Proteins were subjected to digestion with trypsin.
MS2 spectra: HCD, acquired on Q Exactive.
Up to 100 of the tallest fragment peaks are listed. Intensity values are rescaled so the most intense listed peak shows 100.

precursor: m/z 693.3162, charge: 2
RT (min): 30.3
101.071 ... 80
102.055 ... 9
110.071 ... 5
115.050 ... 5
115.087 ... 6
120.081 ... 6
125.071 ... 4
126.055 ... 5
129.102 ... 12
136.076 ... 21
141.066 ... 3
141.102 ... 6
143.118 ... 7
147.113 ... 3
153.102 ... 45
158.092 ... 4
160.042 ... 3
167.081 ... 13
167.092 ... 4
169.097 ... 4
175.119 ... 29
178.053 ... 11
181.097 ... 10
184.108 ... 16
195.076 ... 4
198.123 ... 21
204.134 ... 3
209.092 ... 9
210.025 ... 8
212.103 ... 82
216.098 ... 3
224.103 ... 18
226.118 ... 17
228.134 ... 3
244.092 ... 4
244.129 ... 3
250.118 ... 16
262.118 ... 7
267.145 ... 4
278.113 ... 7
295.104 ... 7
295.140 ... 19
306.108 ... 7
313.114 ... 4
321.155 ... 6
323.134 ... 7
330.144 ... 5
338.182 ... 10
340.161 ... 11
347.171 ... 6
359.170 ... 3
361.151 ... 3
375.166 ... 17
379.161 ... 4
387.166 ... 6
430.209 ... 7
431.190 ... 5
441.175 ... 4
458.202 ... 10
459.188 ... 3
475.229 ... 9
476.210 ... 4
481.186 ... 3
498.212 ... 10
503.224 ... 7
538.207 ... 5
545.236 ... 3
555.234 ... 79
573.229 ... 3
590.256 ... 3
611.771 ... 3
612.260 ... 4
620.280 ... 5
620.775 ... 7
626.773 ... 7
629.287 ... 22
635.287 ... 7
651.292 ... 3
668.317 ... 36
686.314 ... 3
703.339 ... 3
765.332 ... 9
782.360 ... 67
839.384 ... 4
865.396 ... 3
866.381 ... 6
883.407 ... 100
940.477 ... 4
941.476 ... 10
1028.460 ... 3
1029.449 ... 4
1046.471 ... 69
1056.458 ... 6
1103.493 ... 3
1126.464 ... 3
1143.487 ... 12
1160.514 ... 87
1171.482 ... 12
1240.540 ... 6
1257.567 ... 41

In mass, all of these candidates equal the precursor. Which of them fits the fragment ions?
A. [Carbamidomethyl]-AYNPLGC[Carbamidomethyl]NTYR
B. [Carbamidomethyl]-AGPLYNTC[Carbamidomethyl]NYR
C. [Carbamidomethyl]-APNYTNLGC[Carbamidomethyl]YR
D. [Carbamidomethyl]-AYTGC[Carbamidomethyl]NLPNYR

C, peptide [Carbamidomethyl]-APNYTNLGC[Carbamidomethyl]YR.

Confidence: 85%
Peak annotations:
y7: 883.41
y9: 1160.51
PN internal: 212.10
a1: 101.07
y4: 555.23
y8: 1046.47
y6: 782.36
y10: 1257.57
y5: 668.32
y1: 175.12
y10++: 629.29
immonium Y: 136.08
a2: 198.12
PNY internal: 375.17
b2: 226.12
NY-CO internal: 250.12
PN-CO internal: 184.11
y9-NH3: 1143.49
b3: 340.16
y2: 338.18
y3: 498.21
y6-NH3: 765.33
a4: 475.23
NY internal: 278.11
y10-NH3++: 620.78
b4: 503.22
b3-NH3: 323.13
y2-NH3: 321.16
y10-NH3: 1240.54
y7-NH3: 866.38
y4-NH3: 538.21
y10-H2O++: 620.28
y1-NH3: 158.09
y8-NH3: 1029.45
NYT internal: 379.16
PNYT internal: 476.21
y3-NH3: 481.19
y8-H2O: 1028.46
TN internal: 216.10
y5-NH3: 651.29
NL internal: 228.13
PNYTN internal: 590.26
NYT-H2O internal: 361.15
PNYTNL internal: 703.34
y7-H2O: 865.40